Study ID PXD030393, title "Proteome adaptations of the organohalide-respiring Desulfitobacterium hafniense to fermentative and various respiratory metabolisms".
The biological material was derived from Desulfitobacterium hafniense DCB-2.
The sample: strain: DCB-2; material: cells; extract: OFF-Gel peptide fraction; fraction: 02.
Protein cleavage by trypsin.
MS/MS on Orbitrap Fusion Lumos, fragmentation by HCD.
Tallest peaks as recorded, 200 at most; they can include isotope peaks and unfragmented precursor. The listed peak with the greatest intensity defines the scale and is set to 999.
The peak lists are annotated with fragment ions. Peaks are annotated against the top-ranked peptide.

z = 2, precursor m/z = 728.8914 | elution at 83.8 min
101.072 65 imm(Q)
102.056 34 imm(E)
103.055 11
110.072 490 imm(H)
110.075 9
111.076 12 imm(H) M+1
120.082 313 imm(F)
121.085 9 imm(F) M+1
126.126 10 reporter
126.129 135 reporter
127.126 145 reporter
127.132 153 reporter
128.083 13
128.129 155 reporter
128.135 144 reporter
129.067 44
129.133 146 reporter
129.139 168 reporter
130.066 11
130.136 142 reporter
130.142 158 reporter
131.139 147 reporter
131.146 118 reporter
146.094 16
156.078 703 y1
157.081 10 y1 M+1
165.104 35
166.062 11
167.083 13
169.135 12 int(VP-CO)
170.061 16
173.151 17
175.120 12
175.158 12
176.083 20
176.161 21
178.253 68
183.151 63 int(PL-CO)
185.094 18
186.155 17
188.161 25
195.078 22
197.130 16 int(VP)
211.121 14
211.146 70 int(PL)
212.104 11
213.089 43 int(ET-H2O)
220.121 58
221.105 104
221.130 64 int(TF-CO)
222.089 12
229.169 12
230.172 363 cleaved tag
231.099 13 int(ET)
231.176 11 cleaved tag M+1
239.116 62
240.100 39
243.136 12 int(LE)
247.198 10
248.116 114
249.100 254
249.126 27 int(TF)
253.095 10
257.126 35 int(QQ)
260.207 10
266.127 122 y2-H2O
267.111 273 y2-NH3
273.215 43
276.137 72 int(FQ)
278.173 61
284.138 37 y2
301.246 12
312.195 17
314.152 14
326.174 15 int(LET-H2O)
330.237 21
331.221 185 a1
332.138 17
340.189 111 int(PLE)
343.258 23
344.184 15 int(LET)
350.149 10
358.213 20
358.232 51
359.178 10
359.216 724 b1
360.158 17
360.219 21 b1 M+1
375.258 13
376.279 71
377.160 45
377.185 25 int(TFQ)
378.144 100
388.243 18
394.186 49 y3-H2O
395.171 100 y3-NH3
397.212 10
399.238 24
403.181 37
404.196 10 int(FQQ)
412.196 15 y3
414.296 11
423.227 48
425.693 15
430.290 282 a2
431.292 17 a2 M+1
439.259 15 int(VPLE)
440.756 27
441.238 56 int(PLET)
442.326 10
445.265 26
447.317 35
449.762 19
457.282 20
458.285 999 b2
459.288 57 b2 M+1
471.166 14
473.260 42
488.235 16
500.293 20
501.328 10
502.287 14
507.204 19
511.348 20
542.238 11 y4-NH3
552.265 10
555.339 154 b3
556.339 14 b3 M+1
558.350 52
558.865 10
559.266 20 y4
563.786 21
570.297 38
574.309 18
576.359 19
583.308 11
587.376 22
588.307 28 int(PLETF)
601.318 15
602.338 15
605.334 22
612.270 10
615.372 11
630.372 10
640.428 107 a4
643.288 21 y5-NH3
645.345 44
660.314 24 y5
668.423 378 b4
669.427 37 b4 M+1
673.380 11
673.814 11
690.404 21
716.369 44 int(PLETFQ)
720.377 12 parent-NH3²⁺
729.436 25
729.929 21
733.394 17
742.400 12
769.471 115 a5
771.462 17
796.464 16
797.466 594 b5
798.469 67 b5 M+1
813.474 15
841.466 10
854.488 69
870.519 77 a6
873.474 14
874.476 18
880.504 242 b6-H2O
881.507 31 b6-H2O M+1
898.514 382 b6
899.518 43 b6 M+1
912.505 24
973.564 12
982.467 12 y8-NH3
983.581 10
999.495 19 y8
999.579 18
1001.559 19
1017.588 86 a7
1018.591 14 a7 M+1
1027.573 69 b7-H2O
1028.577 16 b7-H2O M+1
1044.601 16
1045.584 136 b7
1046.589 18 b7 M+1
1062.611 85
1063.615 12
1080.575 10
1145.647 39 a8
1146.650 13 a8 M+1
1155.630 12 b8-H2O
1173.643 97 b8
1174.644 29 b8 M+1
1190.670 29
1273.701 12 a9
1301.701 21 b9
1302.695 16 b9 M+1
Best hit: [+229.1629]-EVPLETFQQH
Reliability: 0.99
Mods: a TMT 6/10/11-plex tag on the N-terminus
Chemical formula: C63[13C]4H102N15[15N]O20
Mass error: +8.3 ppm
Matched intensity: 78%
Backbone bonds with an ion: 9 of 9
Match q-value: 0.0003
Protein: Lipolytic protein G-D-S-L family (Dhaf_4411, B8FVL4)
Species: Desulfitobacterium hafniense
Measured neutral mass: 1455.768 Da
Order not fixed by the main ion series: none